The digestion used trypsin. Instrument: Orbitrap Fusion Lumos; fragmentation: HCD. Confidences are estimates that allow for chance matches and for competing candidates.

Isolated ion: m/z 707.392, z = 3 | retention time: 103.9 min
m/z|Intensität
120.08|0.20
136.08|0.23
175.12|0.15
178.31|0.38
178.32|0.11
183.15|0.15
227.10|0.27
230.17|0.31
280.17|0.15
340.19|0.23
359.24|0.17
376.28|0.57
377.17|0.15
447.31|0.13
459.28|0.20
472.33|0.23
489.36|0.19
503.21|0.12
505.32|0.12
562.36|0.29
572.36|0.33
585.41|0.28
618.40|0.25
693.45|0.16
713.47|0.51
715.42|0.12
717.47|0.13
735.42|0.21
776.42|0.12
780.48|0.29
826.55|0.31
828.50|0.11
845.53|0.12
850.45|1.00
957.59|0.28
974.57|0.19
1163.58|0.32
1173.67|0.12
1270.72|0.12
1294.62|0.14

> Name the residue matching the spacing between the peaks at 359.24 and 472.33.
Delta = 113.09; match: leucine or isoleucine (L/I) (residue mass 113.08).

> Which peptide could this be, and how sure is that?
[+229.1629]-TQIYDPSEMIQIIAIR 99%

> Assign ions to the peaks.
136.08: imm Y | 175.12: y1+ | 230.17: whole tag | 359.24: y3+ | 459.28: b2+ | 472.33: y4+ | 572.36: b3+ | 585.41: y5+ | 713.47: y6+ | 735.42: b4+ | 826.55: y7+ | 850.45: b5+ | 957.59: y8+ | 1163.58: b8+ | 1173.67: y10+ | 1270.72: y11+ | 1294.62: b9+

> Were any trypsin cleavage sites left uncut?
There are none.

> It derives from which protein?
RuvB-like protein 1 (RIN1, Q9FMR9), residues 365 to 380; it is shared, with other genes numbering 1.

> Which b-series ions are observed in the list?
b2, b3, b4, b5, b8 and b9.

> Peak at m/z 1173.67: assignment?
mz=1173.67; ion=y10+; description=the last 10 residues (SEMIQIIAIR), charge 1+